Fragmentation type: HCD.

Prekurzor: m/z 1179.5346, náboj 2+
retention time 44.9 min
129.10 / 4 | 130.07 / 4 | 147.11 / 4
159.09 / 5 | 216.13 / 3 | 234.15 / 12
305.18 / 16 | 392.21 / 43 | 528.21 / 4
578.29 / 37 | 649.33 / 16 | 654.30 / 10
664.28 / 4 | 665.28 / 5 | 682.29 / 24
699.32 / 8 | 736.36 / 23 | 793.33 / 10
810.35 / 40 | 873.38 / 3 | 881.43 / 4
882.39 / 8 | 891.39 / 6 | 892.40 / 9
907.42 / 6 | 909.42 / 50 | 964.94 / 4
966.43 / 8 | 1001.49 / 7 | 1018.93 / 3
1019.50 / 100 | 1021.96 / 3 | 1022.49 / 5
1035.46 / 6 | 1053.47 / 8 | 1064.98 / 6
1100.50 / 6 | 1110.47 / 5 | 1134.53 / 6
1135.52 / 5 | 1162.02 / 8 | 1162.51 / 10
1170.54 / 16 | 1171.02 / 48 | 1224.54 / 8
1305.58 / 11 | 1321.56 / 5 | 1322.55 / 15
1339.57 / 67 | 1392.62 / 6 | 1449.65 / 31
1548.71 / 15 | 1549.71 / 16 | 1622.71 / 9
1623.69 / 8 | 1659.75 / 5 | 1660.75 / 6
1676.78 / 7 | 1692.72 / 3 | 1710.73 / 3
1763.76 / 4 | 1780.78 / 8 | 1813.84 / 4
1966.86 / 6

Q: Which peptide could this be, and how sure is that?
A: SAASNNHQVGSGNDPWSAWSASK
Conf.: very high, 99%

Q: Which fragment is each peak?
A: {"129.10": "y1-H2O", "147.11": "y1", "159.09": "W immonium", "216.13": "y2-H2O", "234.15": "y2", "305.18": "y3", "392.21": "y4", "528.21": "b6-NH3", "578.29": "y5", "649.33": "y6", "654.30": "a7", "664.28": "b7-H2O", "665.28": "b7-NH3", "682.29": "b7", "736.36": "y7", "793.33": "b8-NH3", "810.35": "b8", "881.43": "a9", "892.40": "b9-NH3", "907.42": "y17 2+", "909.42": "b9", "966.43": "b10", "1001.49": "y9-H2O", "1018.93": "b20-NH3 2+", "1019.50": "y9", "1035.46": "b11-H2O", "1053.47": "b11", "1064.98": "y20 2+", "1100.50": "y21 2+", "1134.53": "y10", "1170.54": "prec-H2O 2+", "1171.02": "prec-NH3 2+", "1224.54": "b13", "1305.58": "y12", "1321.56": "b14-H2O", "1322.55": "b14-NH3", "1339.57": "b14", "1392.62": "y13", "1449.65": "y14", "1548.71": "y15", "1549.71": "y15 13C", "1622.71": "b16", "1659.75": "y16-NH3", "1660.75": "y16-NH3 13C", "1676.78": "y16", "1692.72": "b17-NH3", "1763.76": "b18-NH3", "1780.78": "b18", "1813.84": "y17", "1966.86": "b19"}